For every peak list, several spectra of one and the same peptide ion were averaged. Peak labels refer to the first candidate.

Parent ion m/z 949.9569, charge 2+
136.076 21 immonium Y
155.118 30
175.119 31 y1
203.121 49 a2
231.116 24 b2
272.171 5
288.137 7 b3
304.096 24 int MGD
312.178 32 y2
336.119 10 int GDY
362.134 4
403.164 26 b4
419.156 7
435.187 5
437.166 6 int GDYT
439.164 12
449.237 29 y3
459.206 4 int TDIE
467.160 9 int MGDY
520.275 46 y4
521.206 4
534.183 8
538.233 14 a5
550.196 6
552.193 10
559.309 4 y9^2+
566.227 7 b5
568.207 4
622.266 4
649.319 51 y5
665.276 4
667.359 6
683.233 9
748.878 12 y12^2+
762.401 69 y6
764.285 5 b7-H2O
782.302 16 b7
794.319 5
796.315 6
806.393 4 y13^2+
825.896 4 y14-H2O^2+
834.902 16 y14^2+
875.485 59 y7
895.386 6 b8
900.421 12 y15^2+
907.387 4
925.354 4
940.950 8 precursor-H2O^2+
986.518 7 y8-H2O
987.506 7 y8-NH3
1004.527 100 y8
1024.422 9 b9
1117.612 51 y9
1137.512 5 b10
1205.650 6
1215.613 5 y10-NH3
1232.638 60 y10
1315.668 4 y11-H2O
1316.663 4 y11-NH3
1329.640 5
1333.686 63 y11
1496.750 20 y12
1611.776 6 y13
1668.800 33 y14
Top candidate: VMGDYTDIEIIEAHHR
Estimated probability: 99%
PTMs: none
Explained intensity: 87%
Species: Escherichia coli

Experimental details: The sample analysed here came from Escherichia coli. Precursor fragmentation: HCD.